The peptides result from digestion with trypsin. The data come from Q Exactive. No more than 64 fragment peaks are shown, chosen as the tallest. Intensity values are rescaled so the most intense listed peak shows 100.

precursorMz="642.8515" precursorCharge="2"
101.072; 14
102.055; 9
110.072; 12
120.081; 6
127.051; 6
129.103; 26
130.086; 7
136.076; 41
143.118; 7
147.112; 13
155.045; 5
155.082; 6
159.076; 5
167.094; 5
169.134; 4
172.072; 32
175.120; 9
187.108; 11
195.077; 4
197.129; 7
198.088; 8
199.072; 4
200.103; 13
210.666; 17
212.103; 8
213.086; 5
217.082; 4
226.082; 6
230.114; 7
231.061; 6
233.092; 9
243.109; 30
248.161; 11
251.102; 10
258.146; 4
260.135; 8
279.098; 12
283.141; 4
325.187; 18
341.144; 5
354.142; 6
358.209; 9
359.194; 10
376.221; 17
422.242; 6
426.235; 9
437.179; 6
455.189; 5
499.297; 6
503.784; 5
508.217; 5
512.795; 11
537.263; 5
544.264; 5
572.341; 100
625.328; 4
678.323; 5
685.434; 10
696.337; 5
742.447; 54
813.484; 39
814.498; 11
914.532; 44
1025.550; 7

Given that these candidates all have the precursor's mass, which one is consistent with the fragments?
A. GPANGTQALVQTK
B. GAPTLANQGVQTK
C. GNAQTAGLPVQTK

Answer: C
Series b and y, matched ions: 4 for A, 4 for B and 9 for C.

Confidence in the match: near certain, 99%
Ions assigned: 101.072 -> Imm-Q, 129.103 -> y1-18, 130.086 -> y1-17, 147.112 -> y1, 155.045 -> b2-17, 169.134 -> int PV-28, 172.072 -> b2, 197.129 -> int PV, 200.103 -> int AQ, 212.103 -> int QT-18, 226.082 -> b3-17, 230.114 -> int QT, 243.109 -> b3, 248.161 -> y2, 325.187 -> int PVQ, 354.142 -> b4-17, 358.209 -> y3-18, 359.194 -> y3-17, 376.221 -> y3, 426.235 -> int PVQT, 455.189 -> b5-17, 512.795 -> y10-18(2+), 572.341 -> y5, 696.337 -> b8-17, 742.447 -> y7, 813.484 -> y8, 914.532 -> y9